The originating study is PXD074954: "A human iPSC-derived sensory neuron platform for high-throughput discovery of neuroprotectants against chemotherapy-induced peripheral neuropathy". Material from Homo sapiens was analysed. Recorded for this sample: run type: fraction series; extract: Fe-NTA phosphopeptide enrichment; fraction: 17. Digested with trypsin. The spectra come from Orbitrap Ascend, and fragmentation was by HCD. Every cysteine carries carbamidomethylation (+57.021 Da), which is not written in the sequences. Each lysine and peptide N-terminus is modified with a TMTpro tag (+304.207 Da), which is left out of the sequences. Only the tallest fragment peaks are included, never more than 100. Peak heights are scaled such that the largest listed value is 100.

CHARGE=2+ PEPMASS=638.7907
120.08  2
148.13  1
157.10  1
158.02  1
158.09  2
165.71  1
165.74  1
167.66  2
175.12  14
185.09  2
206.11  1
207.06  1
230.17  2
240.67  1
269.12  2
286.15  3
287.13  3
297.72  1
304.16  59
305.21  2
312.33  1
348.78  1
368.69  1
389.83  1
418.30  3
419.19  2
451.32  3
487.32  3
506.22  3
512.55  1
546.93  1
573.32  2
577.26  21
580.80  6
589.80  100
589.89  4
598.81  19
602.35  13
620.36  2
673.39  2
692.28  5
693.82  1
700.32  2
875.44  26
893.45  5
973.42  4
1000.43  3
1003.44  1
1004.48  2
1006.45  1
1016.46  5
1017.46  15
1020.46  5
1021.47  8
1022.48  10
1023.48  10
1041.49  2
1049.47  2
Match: LS[+79.9663]DASDER
Confidence in the match: 0.99
Theoretical neutral mass: 1275.5669 Da; Error: -0.0 ppm; Intensity explained: 67%; Cleavages seen: 7 of 7; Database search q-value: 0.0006; Taxon: Homo sapiens; Precursor neutral mass: 1275.567 Da; Order taken from the database: none
Fragment annotation:
158.09,y1-NH3
175.12,y1
286.15,y2-H2O
287.13,y2-NH3
304.16,y2
305.21,cleaved tag
418.30,b1
419.19,y3
487.32,b2-H3PO4
506.22,y4
577.26,y5
589.80,precursor-H3PO4(2+)
602.35,b3-H3PO4
673.39,b4-H3PO4
692.28,y6
700.32,b3
875.44,b6-H3PO4
973.42,b6
1004.48,b7-H3PO4